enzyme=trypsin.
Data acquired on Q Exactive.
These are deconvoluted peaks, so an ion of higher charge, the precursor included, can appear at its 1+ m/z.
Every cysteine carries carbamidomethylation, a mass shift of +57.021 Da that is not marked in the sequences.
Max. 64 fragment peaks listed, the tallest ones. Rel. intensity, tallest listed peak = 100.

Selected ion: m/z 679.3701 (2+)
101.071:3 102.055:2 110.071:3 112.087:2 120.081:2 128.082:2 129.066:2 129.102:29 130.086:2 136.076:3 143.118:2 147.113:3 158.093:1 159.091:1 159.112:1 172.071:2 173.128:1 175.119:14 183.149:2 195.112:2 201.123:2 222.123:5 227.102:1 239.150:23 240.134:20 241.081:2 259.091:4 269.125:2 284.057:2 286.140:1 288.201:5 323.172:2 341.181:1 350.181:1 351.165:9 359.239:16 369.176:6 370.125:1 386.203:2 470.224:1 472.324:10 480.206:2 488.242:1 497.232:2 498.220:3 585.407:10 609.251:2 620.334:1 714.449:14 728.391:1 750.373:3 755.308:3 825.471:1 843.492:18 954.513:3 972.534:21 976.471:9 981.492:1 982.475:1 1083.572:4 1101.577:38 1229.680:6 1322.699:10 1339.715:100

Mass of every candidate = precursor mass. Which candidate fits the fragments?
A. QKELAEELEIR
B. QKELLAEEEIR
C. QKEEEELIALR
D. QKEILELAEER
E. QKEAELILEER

Choose C, QKEEEELIALR.

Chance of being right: 99%
Explained peaks:
- y1, 175.12
- y2, 288.20
- y3, 359.24
- y4, 472.32
- y5, 585.41
- y6, 714.45
- y7, 843.49
- y8, 972.53
- y9, 1101.58
- y10, 1229.68
- b3, 386.20
- y1-NH3, 158.09
- y9-H2O, 1083.57
- b2-H2O, 239.15
- b2-NH3, 240.13
- b3-NH3, 369.18
- b4-H2O, 497.23
- b4-NH3, 498.22
- b8-H2O, 981.49
- b8-NH3, 982.48
- a1, 101.07
- int EE-H2O, 241.08
- int EE, 259.09
- immonium E, 102.06
- immonium R-NH3, 112.09